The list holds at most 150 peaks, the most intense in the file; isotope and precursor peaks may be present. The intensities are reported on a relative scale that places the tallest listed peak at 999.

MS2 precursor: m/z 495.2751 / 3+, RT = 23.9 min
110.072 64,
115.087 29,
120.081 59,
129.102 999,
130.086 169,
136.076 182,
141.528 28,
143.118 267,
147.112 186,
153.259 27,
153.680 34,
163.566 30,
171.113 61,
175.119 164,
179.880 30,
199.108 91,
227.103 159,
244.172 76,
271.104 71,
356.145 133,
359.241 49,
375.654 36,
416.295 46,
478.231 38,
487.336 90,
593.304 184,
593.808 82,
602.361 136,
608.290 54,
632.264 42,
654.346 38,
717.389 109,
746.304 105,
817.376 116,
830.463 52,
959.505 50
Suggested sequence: AVKPEELDDALRK
Conf.: 99%
Calculated mass: 1482.8042 Da; Matched intensity: 66%; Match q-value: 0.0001; Protein: Alanine--glyoxylate aminotransferase family protein (PFDSM3638_07380, A0A5C0XQV0); Taxon: Pyrococcus furiosus; Observed mass: 1482.803 Da; Residues whose order the peaks leave open: A1-V2, P4-E5, L11-R12
Matched peaks:
  147.11 y(1)
  416.30 y(3)
  487.34 y(4)
  244.17 y(4)++
  602.36 y(5)
  717.39 y(6)
  830.46 y(7)
  959.51 y(8)
  593.30 y(10)++
  171.11 b(2)
  654.35 b(6)
  129.10 y(1)-H2O
  130.09 y(1)-NH3
  143.12 a(2)
  356.15 internal PEE
  593.81 y(10)++ 13C

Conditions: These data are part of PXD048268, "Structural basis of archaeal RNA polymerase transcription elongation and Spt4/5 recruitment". Species sampled: Pyrococcus furiosus. The sample: material: His-tag affinity eluate from cell lysate; genotype: His-tagged rpoD (RNA polymerase subunit D); treatment: pulldown bait: His-tagged RNA polymerase; time: 12 hours growth; medium: half-strength SME with yeast extract, peptone, pyruvate; setting: 95 °C, anaerobic. For digestion, trypsin was used. MS instrument: Q Exactive HF.